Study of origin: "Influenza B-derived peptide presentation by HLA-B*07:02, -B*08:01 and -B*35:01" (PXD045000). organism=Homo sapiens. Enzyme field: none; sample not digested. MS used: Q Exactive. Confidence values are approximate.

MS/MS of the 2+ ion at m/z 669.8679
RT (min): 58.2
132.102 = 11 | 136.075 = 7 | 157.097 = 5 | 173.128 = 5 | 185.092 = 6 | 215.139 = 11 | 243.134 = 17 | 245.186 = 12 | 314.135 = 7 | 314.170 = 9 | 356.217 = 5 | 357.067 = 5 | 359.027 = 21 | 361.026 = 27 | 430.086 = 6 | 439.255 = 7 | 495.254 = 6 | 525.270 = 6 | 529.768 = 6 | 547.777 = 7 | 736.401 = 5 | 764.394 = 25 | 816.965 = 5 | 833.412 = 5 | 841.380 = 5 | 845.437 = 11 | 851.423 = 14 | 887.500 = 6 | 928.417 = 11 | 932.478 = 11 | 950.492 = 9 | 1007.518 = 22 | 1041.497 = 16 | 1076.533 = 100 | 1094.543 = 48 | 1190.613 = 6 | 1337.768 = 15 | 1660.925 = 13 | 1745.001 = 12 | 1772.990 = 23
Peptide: SPEISHLSVGSIL (confident)
PTMs: none
Calculated monoisotopic mass: 1337.7191 Da
Bond coverage: 8 of 12
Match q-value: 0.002
Measured neutral mass: 1337.721 Da
Order taken from the database: S1-P2, I4-L7
Fragment annotation:
* 132.102 = y1
* 157.097 = a2
* 185.092 = b2
* 215.139 = int. EI-28
* 243.134 = int. EI
* 245.186 = y2
* 314.135 = b3
* 495.254 = b10-18^2
* 547.777 = b11^2
* 736.401 = a7
* 764.394 = b7
* 833.412 = b8-18
* 851.423 = b8
* 932.478 = b9-18
* 950.492 = b9
* 1007.518 = b10
* 1076.533 = b11-18
* 1094.543 = b11